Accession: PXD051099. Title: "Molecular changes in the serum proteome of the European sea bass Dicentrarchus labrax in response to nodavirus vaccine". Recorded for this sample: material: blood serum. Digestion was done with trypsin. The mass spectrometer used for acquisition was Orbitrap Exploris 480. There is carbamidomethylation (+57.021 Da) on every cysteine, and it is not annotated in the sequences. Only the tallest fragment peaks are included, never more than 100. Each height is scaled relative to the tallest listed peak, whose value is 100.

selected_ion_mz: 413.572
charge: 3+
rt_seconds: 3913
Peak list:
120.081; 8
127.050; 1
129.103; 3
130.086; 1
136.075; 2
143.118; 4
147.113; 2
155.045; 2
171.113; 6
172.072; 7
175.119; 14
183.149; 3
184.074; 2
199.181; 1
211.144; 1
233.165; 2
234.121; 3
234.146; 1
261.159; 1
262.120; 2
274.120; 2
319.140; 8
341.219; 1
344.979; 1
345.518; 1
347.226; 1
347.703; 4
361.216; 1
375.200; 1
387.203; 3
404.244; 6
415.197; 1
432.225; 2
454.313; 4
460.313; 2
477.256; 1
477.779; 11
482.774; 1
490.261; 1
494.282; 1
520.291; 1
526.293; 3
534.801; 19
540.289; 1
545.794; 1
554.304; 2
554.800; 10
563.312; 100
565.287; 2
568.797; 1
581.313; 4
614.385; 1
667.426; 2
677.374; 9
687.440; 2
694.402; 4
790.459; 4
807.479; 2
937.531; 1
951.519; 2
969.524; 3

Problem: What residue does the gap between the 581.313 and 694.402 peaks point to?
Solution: Subtraction gives 113.089, which matches the residue mass of leucine or isoleucine (L/I) (113.084).

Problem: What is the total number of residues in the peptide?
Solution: Number of residues: 10.

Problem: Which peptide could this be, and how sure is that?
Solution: IGNFLLSYRR
Reliability: confident
Other candidates: none found

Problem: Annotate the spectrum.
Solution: 120.08 F immonium; 136.08 Y immonium; 143.12 a2; 171.11 b2; 172.07 GN internal; 175.12 y1; 233.17 FL-CO internal; 261.16 FL internal; 262.12 NF internal; 319.14 GNF internal; 347.70 y5^2+; 375.20 NFL internal; 404.24 y6^2+; 415.20 b4-NH3; 432.23 b4; 477.26 y3-NH3; 477.78 y7^2+; 494.28 y3; 520.29 LSYR internal; 526.29 y8-NH3^2+; 534.80 y8^2+; 554.30 y9-H2O^2+; 554.80 y9-NH3^2+; 563.31 y9^2+; 581.31 y4; 677.37 y5-NH3; 694.40 y5; 790.46 y6-NH3; 807.48 y6; 937.53 y7-NH3